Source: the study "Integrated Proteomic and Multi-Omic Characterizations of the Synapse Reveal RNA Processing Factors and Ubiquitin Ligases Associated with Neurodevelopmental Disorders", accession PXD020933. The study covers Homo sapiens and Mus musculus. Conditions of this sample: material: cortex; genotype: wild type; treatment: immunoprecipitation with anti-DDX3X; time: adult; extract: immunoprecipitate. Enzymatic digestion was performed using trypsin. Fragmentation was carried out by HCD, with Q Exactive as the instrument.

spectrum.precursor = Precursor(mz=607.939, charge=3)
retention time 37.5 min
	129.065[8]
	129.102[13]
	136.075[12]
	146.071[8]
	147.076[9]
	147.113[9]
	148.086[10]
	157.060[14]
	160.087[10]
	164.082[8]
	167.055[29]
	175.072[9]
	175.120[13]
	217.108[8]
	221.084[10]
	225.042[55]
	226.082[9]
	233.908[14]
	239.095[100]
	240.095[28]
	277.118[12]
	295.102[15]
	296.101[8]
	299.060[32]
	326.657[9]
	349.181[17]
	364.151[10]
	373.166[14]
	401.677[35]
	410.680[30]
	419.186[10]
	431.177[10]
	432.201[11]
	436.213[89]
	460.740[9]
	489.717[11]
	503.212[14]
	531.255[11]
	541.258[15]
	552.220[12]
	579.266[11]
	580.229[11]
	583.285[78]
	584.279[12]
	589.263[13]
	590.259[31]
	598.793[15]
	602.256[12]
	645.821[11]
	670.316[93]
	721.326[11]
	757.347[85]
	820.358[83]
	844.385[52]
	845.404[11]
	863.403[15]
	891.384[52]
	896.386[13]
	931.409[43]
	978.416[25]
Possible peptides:
  [Delta:H(2)C(2)]-DYRQSSGASSSSFSSSR (medium, 75%)
Measured neutral mass: 1820.795 Da
Peak identities: y6 670.316 | y4 436.213 | y7 757.347 | b7 820.358 | y5 583.285 | b8 891.384 | y8 844.385 | y9 931.409 | b7-H2O²⁺ 401.677 | b7²⁺ 410.680 | b9 978.416 | y3 349.181 | a8 863.403 | int. SS-H2O 157.060 | b6-H2O²⁺ 373.166 | y1 175.120 | b4 589.263 | precursor-NH3³⁺ 602.256 | a2 277.118 | imm Y 136.075 | b9²⁺ 489.717 | y4-NH3 419.186 | int. SS-CO 147.076 | y6-H2O²⁺ 326.657 | int. SS 175.072 | int. GA 129.065